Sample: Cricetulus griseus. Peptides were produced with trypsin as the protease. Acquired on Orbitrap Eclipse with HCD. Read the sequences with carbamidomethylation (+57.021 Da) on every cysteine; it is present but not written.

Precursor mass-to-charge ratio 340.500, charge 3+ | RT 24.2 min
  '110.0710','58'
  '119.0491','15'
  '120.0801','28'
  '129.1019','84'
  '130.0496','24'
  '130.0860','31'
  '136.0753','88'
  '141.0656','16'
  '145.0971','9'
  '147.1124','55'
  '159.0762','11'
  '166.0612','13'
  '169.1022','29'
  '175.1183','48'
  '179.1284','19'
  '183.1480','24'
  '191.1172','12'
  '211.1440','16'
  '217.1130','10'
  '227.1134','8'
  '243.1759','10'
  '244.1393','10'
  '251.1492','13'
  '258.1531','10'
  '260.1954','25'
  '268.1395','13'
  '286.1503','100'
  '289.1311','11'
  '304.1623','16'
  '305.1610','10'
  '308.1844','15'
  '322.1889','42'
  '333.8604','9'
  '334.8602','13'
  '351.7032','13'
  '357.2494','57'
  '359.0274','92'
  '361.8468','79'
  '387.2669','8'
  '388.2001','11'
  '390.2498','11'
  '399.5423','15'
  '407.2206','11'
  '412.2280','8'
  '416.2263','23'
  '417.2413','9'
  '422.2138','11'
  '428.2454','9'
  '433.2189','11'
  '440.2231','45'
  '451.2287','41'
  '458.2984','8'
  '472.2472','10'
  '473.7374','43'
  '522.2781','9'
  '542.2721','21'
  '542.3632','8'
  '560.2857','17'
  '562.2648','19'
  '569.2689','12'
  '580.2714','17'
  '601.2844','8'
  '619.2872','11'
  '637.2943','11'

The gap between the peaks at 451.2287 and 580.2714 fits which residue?
The distance between the peaks is 129.0427, which fits the residue mass of glutamate (E), 129.0426.

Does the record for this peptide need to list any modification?
No, nothing to report.

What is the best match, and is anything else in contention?
REPGEEFR
Estimated confidence: near certain

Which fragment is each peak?
y1+ at 175.1183 | y2+ at 322.1889 | y3+ at 451.2287 | y4+ at 580.2714 | y5+ at 637.2943 | b2+ at 286.1503 | b4+ at 440.2231 | b5+ at 569.2689 | y2-NH3+ at 305.1610 | y3-H2O+ at 433.2189 | y3-H2O++ at 217.1130 | y4-H2O+ at 562.2648 | y5-H2O+ at 619.2872 | b2-H2O+ at 268.1395 | b4-H2O+ at 422.2138 | a2+ at 258.1531 | a4+ at 412.2280 | immonium F at 120.0801

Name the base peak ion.
Assignment for m/z 286.1503: b2+, i.e. the first 2 residues (RE), charge 1+.